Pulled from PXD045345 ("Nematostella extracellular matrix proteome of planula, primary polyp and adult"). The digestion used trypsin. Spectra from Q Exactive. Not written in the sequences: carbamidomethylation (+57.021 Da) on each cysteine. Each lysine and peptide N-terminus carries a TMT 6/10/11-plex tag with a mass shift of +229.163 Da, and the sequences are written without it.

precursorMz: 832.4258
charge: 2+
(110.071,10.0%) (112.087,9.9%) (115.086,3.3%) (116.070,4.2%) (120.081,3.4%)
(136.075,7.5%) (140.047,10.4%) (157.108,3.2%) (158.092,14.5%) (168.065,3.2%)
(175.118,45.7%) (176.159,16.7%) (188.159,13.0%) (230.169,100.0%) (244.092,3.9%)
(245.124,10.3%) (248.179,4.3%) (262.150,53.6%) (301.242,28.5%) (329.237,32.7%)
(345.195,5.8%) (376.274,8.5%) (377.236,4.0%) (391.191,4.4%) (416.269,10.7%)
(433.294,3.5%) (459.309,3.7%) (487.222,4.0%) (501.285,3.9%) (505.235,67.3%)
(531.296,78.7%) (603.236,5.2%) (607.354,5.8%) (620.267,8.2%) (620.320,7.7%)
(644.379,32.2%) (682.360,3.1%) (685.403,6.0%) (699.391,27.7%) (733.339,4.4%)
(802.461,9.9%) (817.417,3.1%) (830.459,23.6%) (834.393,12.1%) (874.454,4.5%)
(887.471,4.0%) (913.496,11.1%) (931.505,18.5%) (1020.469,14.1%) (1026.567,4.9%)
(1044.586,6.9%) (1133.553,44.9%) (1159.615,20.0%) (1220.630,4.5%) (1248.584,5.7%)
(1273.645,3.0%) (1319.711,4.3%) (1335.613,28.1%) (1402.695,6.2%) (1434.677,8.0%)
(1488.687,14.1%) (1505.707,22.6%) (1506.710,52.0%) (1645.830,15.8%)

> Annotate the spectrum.
mz,ion
112.087,immonium R-NH3
157.108,y1-H2O
158.092,y1-NH3
175.118,y1
230.169,whole tag
244.092,NE internal
245.124,y2-NH3
262.150,y2
301.242,a1
329.237,b1
391.191,y3
416.269,b2
487.222,y4-H2O
505.235,y4
531.296,b3
603.236,y5-NH3
620.267,y5
644.379,b4
733.339,y6
802.461,a5
830.459,b5
834.393,y7
913.496,b6-H2O
931.505,b6
1020.469,y8
1044.586,b7
1133.553,y9
1159.615,b8
1248.584,y10
1335.613,y11
1402.695,b10

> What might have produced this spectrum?
VSDLWTIDNESR
Est. probability: 99%
Other contenders: -

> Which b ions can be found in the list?
b1, b2, b3, b4, b5, b6, b7, b8 and b10.